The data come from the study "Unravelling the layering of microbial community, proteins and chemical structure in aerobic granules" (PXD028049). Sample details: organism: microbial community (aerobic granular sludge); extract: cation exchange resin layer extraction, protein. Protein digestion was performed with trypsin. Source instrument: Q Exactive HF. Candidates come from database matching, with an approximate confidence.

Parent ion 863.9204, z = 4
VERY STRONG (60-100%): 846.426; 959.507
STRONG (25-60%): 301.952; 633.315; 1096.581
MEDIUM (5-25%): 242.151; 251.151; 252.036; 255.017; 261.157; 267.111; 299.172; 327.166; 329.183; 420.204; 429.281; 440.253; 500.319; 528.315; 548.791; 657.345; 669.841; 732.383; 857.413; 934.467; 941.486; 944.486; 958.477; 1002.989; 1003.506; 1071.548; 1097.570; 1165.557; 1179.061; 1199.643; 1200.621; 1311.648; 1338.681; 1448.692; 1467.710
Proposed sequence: KTNLAGLMDGYFHHEASIEGGQHLNVNVMNR
Reliability: 90%
Mods: none
Elemental formula: C148H230N46O46S2
Theoretical neutral mass: 3451.6514 Da
Explained intensity: 73%
Precursor neutral mass: 3451.652 Da
Ion assignments:
242.151,int(LAG)
251.151,int(HL)
267.111,int(HE)
299.172,int(NLA)
327.166,b(3)-NH3
329.183,int(TNL)
420.204,y(3)
440.253,b(4)-NH3
500.319,a(5)
528.315,b(5)
548.791,y(9)²⁺
633.315,y(5)
669.841,y(12)²⁺
732.383,y(6)
846.426,y(7)
934.467,y(17)²⁺
944.486,b(9)
959.507,y(8)
1002.989,y(18)²⁺
1096.581,y(9)
1179.061,b(22)²⁺
1311.648,b(12)
1338.681,y(12)
1448.692,b(13)
1467.710,y(13)